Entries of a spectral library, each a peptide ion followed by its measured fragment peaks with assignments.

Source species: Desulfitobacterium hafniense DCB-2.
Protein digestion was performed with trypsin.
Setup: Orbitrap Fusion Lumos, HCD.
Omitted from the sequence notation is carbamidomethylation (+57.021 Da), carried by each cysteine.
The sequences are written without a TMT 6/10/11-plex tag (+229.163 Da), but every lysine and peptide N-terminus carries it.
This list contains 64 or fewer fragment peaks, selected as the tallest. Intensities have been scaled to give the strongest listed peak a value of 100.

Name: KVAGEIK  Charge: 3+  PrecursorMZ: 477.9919
173.151 3
176.161 4
186.154 3
188.161 4
218.152 5
219.149 3
221.162 3
222.159 4
230.172 46 cleaved tag
247.199 4
280.223 19
294.220 18 b1²⁺
329.757 23
343.755 12 b2²⁺
365.277 7
376.279 22 y1
379.274 12 b3²⁺
407.785 5 b4²⁺
429.308 6
430.306 5
432.316 4
433.314 5
458.310 17
472.307 29 b5²⁺
489.365 17 y2
514.852 4
528.378 4
528.850 7 b6²⁺
531.385 2
532.384 2
537.856 7
559.439 2 a1
587.434 7 b1
599.415 2
600.411 2
601.904 13
618.409 5 y3
622.909 2
628.914 4
629.414 4
637.424 46
637.923 100
639.427 70
675.431 22 y4
686.504 3 b2
746.469 23 y5
757.542 3 b3
785.482 3
786.481 5
788.489 3
789.488 4
814.564 3 b4
845.538 16 y6
899.566 3
915.613 5 a5
943.608 13 b5
1045.673 4
1048.681 2
1056.693 3 b6
1099.688 2
1115.712 15
1117.708 15
1121.729 11
1123.724 12
Confidence: very strong

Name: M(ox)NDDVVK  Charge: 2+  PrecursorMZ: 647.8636
173.151 1
176.161 1
178.254 1
186.154 1
188.161 2
230.172 21 cleaved tag
273.215 1
285.215 2
301.246 1
313.210 3
330.237 1
345.107 1
356.216 1
373.243 7
376.279 15 y1
377.209 1 b1
427.255 2 b2-CH4SO
459.330 1
475.349 9 y2
542.282 12 b3-CH4SO
574.418 12 y3
580.346 25
585.325 1
586.273 1
594.361 2
606.281 1 b3
606.859 2
607.351 3
615.864 100 precursor-CH4SO²⁺
640.352 4
657.310 23 b4-CH4SO
689.446 10 y4
721.309 2 b4
728.385 2
756.380 10 b5-CH4SO
804.474 3 y5
820.378 2 b5
827.454 2
855.449 9 b6-CH4SO
873.460 2
901.491 1 y6-NH3
918.517 7 y6
973.524 2
1001.555 8
1055.571 4
1058.578 2
1072.594 18
1073.592 20
1075.602 14
1076.600 14
1136.596 1
1139.603 1
1140.600 1
Confidence: very strong

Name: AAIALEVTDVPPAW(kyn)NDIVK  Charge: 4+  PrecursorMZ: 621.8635
102.056 9 imm. E
141.103 5 internal-PA-CO
146.061 3
163.088 3
169.098 6 internal-PA
174.056 7
183.114 7 internal-VT-H2O
186.125 8
187.109 3
195.114 6 internal-PP
201.125 9 internal-VT
211.109 3
217.084 7 internal-TD
230.079 3 internal-ND
230.172 15 cleaved tag
243.136 6 internal-LE
266.152 9 internal-PPA
278.689 3
283.179 14
294.147 4
298.142 5 internal-VTD-H2O
301.210 8 b1
312.158 4 internal-DVP
316.153 6 internal-VTD
335.232 6
344.253 3 a2
359.174 6 internal-PAW(kyn)
372.248 20 b2
376.279 51 y1
385.117 3
399.753 7
456.228 11 internal-PPAW(kyn)
457.338 5 a3
475.348 84 y2
485.333 41 b3
490.807 3
499.812 3
528.375 3 a4
556.370 96 b4
570.272 4 internal-PPAW(kyn)N
588.246 8 internal-PAW(kyn)ND
588.339 7 y8²⁺
588.433 25 y3
627.861 7 y9-H2O²⁺
636.866 48 y9²⁺
641.460 4 a5
667.288 4
669.455 64 b5
685.299 31 internal-PPAW(kyn)ND
703.461 17 y4
770.389 4
770.503 7 a6
798.383 6
798.498 100 b6
817.504 16 y5
897.568 11 b7
990.555 4 y6-NH3
1007.579 6 y6
1078.617 6 y7
1095.633 3 b9-H2O
1113.643 22 b9
1175.670 10 y8
1212.712 3 b10
1272.723 3 y9
Confidence: strong